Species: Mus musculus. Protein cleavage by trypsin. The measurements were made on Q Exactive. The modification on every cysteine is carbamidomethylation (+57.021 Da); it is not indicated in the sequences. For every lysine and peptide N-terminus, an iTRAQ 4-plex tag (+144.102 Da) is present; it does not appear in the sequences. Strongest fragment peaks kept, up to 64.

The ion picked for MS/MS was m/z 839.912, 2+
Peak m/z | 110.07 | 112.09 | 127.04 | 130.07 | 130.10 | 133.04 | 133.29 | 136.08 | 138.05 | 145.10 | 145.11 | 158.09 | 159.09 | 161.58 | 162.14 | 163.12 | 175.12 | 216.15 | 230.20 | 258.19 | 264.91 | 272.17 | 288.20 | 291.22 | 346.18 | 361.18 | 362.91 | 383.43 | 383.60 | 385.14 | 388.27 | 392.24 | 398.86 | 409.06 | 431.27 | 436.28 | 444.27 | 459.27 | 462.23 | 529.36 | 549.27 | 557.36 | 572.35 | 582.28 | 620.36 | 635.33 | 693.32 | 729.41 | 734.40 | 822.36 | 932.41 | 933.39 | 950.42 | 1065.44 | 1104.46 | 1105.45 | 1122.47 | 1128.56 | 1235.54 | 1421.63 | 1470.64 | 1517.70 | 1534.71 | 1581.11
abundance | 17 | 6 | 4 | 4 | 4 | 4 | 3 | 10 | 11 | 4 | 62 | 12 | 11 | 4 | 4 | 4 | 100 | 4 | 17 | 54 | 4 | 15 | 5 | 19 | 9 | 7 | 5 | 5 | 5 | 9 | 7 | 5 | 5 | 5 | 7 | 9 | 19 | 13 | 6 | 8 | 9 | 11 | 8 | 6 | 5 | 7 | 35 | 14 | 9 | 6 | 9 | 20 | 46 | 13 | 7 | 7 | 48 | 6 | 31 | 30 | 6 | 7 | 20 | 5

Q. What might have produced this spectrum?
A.
1. LWLGDQEGSSTADR [99%]

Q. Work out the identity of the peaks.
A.
  112.09 imm. R-NH3
  145.11 whole tag
  158.09 y1-NH3
  159.09 imm. W
  175.12 y1
  230.20 a1
  258.19 b1
  361.18 y3
  444.27 b2
  462.23 y4
  529.36 a3
  549.27 y5
  557.36 b3
  693.32 y7
  729.41 b5
  822.36 y8
  932.41 y9-H2O
  933.39 y9-NH3
  950.42 y9
  1065.44 y10
  1104.46 y11-H2O
  1122.47 y11
  1235.54 y12
  1421.63 y13

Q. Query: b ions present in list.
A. b1, b2, b3 and b5.

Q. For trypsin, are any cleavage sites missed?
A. Zero missed sites.

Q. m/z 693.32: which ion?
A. The peak at m/z 693.32 is y7: the last 7 residues (GSSTADR), charge 1+.

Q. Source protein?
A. Peroxisomal targeting signal 1 receptor (Pex5, O09012), residues 171 to 184.